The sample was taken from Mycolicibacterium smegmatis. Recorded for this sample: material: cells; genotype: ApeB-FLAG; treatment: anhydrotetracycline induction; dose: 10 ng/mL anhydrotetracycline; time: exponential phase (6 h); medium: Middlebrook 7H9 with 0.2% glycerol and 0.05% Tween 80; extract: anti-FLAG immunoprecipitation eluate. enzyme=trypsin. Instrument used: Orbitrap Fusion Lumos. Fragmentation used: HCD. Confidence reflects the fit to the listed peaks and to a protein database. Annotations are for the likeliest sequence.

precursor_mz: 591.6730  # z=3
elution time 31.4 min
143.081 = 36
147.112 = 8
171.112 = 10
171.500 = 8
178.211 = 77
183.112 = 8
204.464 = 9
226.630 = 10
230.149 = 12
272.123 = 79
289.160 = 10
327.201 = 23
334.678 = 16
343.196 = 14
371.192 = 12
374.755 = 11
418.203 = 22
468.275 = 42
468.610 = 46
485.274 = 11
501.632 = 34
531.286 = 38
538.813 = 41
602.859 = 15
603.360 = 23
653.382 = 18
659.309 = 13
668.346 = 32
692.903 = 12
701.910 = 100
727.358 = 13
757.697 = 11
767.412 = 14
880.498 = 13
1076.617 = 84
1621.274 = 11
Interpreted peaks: 289.160 = y_3 | 418.203 = y_4 | 531.286 = y_5 | 668.346 = y_6 | 334.678 = y_6++ | 767.412 = y_7 | 880.498 = y_8 | 1076.617 = y_10 | 538.813 = y_10++ | 602.859 = y_11++ | 653.382 = y_12++ | 701.910 = y_13++ | 143.081 = b_2 | 272.123 = b_3 | 371.192 = b_4 | 692.903 = y_13-H2O++ | 343.196 = a_4 | 230.149 = internal-TK | 327.201 = internal-PTK
Top candidate: AAEVPTKPVIVHIEGGR, 0.99
Precursor mass error: +1.5 ppm | Explained intensity: 63% | Bonds covered: 12 of 16 | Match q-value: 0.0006 | Residues whose order the peaks leave open: P8-V9, G15-R17